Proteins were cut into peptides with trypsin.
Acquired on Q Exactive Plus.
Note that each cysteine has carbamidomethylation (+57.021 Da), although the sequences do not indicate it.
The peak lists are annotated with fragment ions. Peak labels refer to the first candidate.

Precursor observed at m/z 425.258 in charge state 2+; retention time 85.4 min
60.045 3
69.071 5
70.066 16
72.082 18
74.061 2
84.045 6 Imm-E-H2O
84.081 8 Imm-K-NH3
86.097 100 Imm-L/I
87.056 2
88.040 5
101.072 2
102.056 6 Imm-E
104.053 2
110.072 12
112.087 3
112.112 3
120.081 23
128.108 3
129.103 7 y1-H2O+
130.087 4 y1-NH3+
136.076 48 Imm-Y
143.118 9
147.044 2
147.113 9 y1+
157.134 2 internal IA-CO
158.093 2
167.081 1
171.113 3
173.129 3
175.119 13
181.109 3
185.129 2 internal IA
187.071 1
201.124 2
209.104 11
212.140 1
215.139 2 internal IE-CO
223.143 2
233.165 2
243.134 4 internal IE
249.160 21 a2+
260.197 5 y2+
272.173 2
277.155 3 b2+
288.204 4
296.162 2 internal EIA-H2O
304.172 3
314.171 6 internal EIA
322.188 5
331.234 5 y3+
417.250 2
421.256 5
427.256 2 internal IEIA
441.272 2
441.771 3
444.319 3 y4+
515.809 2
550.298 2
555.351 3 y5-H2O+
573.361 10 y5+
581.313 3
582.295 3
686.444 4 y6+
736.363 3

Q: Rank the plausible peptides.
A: YIEIAIK [near certain]

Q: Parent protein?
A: E3 ubiquitin-protein ligase HERC2 (Herc2, Q4U2R1), residues 2888 to 2894; number of other genes with the same peptide: 1.

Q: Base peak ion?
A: The ion Imm-L/I accounts for m/z 86.097: the immonium ion of leucine or isoleucine.

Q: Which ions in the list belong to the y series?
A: y1, y2, y3, y4, y5 and y6.

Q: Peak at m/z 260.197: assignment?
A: The signal at m/z 260.197 is annotated y2+: the last 2 residues (IK), charge 1+.